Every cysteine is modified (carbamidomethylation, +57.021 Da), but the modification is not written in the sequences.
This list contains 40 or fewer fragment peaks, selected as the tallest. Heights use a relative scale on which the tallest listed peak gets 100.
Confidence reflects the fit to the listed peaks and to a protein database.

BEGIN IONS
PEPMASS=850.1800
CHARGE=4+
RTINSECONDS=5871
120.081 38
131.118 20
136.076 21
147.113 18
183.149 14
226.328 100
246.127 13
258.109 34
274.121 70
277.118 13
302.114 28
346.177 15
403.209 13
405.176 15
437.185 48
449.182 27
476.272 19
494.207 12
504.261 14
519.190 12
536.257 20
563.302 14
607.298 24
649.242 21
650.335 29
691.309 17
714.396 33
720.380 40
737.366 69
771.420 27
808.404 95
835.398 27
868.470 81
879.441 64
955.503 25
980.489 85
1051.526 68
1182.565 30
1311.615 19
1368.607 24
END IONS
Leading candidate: DWFIEMPVESKKDEWGLAAPISPGPLTPMR
Match probability: 0.90
Modifications: none | Calculated mass: 3396.6887 Da | Cleavages seen: 9 of 29 | Source protein: Microtubule-associated protein 2 (Map2, P15146) | Location: 264-293 | Residues whose order the peaks leave open: D1-W2, I4-E5, M6-I21, P25-L26, P28-R30
Peak labels: {"120.081": "immonium F", "274.121": "a2", "302.114": "b2", "403.209": "y3", "449.182": "b3", "504.261": "y4", "691.309": "b5", "714.396": "y6", "771.420": "y7", "868.470": "y8", "955.503": "y9"}
Likely interfering peptide: LCYVALDFEQEMATAASSSSLEK [z=3] - y1 147.113, b3 437.185, y4 476.272, b4 536.257, y5 563.302, y6 650.335, b6 720.380, y7 737.366, y8 808.404, b7 835.398, y9 879.441, y10 980.489, y11 1051.526, y12 1182.565, y13 1311.615, b11 1368.607

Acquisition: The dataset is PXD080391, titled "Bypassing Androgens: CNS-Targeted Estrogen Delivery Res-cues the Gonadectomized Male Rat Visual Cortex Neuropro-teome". Source species: Rattus norvegicus. Experimental condition: strain: Brown Norway; material: visual cortex; treatment: orchiectomy. For digestion, trypsin was used. Tandem mass spectra were obtained on Orbitrap Exploris 480.